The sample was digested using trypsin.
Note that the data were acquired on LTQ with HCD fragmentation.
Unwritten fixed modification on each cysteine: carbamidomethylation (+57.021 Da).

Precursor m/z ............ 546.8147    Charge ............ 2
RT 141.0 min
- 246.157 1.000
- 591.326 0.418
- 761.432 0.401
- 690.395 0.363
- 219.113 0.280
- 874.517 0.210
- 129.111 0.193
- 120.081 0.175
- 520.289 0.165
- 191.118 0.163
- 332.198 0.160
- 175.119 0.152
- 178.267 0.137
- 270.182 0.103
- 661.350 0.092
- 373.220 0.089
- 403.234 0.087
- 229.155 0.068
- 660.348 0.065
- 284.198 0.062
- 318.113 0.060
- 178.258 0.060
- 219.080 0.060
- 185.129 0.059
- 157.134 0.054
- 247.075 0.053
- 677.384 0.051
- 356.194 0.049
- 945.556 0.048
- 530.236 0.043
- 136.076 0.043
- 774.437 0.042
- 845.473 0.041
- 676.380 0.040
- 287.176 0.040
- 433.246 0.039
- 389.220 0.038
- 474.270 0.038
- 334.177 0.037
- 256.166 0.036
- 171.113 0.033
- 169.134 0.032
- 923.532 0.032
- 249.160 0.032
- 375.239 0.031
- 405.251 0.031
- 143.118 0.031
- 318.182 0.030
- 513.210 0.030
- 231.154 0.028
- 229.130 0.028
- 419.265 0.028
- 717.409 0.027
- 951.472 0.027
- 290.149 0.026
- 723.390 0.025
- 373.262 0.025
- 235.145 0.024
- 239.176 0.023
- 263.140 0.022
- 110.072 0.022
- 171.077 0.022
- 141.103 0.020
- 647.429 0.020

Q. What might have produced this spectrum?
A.
1. FALAVAFPTR	99%

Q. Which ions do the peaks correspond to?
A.
  175.119 y1
  373.220 y3
  520.289 y4
  591.326 y5
  690.395 y6
  761.432 y7
  874.517 y8
  945.556 y9
  219.113 b2
  332.198 b3
  403.234 b4
  356.194 y3-NH3
  191.118 a2
  375.239 a4
  143.118 internal AV-CO
  157.134 internal AL-CO
  171.113 internal AV
  185.129 internal AL
  256.166 internal ALA
  284.198 internal LAV
  318.182 internal VAF
  389.220 internal AVAF
  120.081 immonium F

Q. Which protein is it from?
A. Hemolysin protein (RHE_CH03824, Q2K3L4), residues 106 to 115.

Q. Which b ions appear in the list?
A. b2, b3 and b4.

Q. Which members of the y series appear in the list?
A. y1, y3, y4, y5, y6, y7, y8 and y9.

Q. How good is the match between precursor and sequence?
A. Against the calculated m/z of 546.8137, the error is +1.9 ppm.